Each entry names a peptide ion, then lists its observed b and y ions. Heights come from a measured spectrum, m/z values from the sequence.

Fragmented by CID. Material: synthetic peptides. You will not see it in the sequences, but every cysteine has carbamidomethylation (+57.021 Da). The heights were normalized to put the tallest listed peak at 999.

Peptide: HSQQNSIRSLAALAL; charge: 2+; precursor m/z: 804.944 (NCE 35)
-----
225.098 = 2 (b2)
316.223 = 6 (y3)
353.157 = 8 (b3)
387.260 = 8 (y4)
398.191 = 6 (b7 2+)
458.297 = 11 (y5)
464.303 = 3 (y9 2+)
476.241 = 9 (b8 2+)
481.215 = 10 (b4)
564.840 = 8 (y11 2+)
571.381 = 12 (y6)
576.299 = 57 (b10 2+)
595.258 = 15 (b5)
611.818 = 179 (b11 2+)
647.337 = 683 (b12 2+)
658.413 = 16 (y7)
682.290 = 63 (b6)
692.899 = 12 (y13 2+)
703.879 = 999 (b13 2+)
736.415 = 18 (y14 2+)
739.397 = 926 (b14 2+)
814.515 = 43 (y8)
927.599 = 20 (y9)
951.476 = 29 (b8)
1014.631 = 31 (y10)
1038.508 = 18 (b9)
1128.674 = 23 (y11)
1151.592 = 46 (b10)
1222.629 = 33 (b11)
1256.732 = 26 (y12)
1293.666 = 23 (b12)
1384.791 = 43 (y13)
1406.750 = 4 (b13)
1471.823 = 23 (y14)
-----

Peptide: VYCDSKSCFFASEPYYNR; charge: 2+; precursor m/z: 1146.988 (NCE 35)
-----
423.170 = 20 (b3)
452.225 = 40 (y3)
538.197 = 50 (b4)
573.764 = 6 (y9 2+)
574.231 = 7 (b9 2+)
615.289 = 21 (y4)
625.229 = 47 (b5)
647.299 = 7 (y10 2+)
683.284 = 5 (b11 2+)
712.341 = 999 (y5)
726.800 = 2 (b12 2+)
727.314 = 2 (y11 2+)
753.324 = 63 (b6)
791.321 = 4 (b13 2+)
834.877 = 34 (y13 2+)
840.356 = 98 (b7)
841.384 = 218 (y6)
878.393 = 218 (y14 2+)
921.379 = 9 (b15 2+)
928.416 = 370 (y7)
935.907 = 28 (y15 2+)
999.453 = 419 (y8)
1000.386 = 234 (b8)
1015.922 = 212 (y16 2+)
1097.454 = 82 (y17 2+)
1293.590 = 171 (y10)
1294.523 = 194 (b10)
1365.560 = 124 (b11)
1452.592 = 73 (b12)
1453.620 = 273 (y11)
1540.653 = 568 (y12)
1581.635 = 327 (b13)
1668.748 = 61 (y13)
1678.688 = 7 (b14)
1755.780 = 81 (y14)
1841.751 = 21 (b15)
1870.807 = 23 (y15)
-----

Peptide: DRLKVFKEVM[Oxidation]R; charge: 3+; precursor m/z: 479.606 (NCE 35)
-----
175.119 = 222 (y1)
193.113 = 14 (b3 2+)
211.115 = 31 (y3 2+)
257.161 = 25 (b4 2+)
272.135 = 86 (b2)
306.695 = 83 (b5 2+)
322.154 = 140 (y2)
339.684 = 154 (y5 2+)
380.229 = 159 (b6 2+)
385.219 = 145 (b3)
413.218 = 435 (y6 2+)
444.277 = 999 (b7 2+)
462.752 = 504 (y7 2+)
508.798 = 234 (b8 2+)
513.314 = 311 (b4)
526.800 = 48 (y8 2+)
550.265 = 769 (y4)
558.332 = 144 (b9 2+)
583.342 = 152 (y9 2+)
612.383 = 312 (b5)
631.850 = 140 (b10 2+)
661.392 = 46 (y10 2+)
678.360 = 227 (y5)
759.451 = 417 (b6)
825.429 = 69 (y6)
887.546 = 16 (b7)
924.497 = 7 (y7)
1016.589 = 1 (b8)
1052.592 = 1 (y8)
1115.657 = 1 (b9)
-----

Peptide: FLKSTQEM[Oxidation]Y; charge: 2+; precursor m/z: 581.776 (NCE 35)
-----
182.081 = 72 (y1)
261.160 = 303 (b2)
289.171 = 1 (b5 2+)
329.117 = 266 (y2)
353.200 = 2 (b6 2+)
389.255 = 219 (b3)
417.721 = 52 (b7 2+)
451.700 = 13 (y7 2+)
458.159 = 257 (y3)
476.287 = 85 (b4)
491.239 = 585 (b8 2+)
508.242 = 20 (y8 2+)
577.334 = 3 (b5)
586.218 = 11 (y4)
687.265 = 114 (y5)
705.393 = 510 (b6)
774.297 = 670 (y6)
834.436 = 373 (b7)
902.392 = 999 (y7)
981.471 = 288 (b8)
1015.477 = 36 (y8)
-----

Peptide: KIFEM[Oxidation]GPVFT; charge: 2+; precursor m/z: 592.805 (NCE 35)
-----
242.186 = 12 (b2)
267.134 = 319 (y2)
366.202 = 1 (y3)
389.255 = 48 (b3)
410.207 = 6 (b7 2+)
459.741 = 74 (b8 2+)
463.255 = 20 (y4)
518.297 = 51 (b4)
520.277 = 46 (y5)
533.276 = 999 (b9 2+)
665.333 = 66 (b5)
667.312 = 41 (y6)
722.354 = 22 (b6)
796.355 = 33 (y7)
819.407 = 5 (b7)
918.475 = 781 (b8)
943.423 = 34 (y8)
1056.507 = 1 (y9)
1065.544 = 97 (b9)
-----

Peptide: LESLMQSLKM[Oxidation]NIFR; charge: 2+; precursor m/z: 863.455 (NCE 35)
-----
243.134 = 12 (b2)
322.187 = 91 (y2)
330.166 = 65 (b3)
435.271 = 53 (y3)
443.250 = 48 (b4)
469.268 = 72 (y7 2+)
549.314 = 200 (y4)
574.291 = 49 (b5)
576.813 = 46 (y9 2+)
589.301 = 37 (b10 2+)
642.334 = 203 (y10 2+)
646.323 = 23 (b11 2+)
696.350 = 322 (y5)
698.876 = 229 (y11 2+)
702.349 = 120 (b6)
742.392 = 999 (y12 2+)
776.399 = 37 (b13 2+)
789.381 = 131 (b7)
806.913 = 119 (y13 2+)
824.445 = 417 (y6)
902.465 = 98 (b8)
937.529 = 174 (y7)
1024.561 = 541 (y8)
1030.560 = 47 (b9)
1152.619 = 390 (y9)
1177.596 = 40 (b10)
1283.660 = 218 (y10)
1291.638 = 31 (b11)
1396.744 = 18 (y11)
1404.723 = 73 (b12)
1483.776 = 36 (y12)
1551.791 = 60 (b13)
1612.819 = 2 (y13)
-----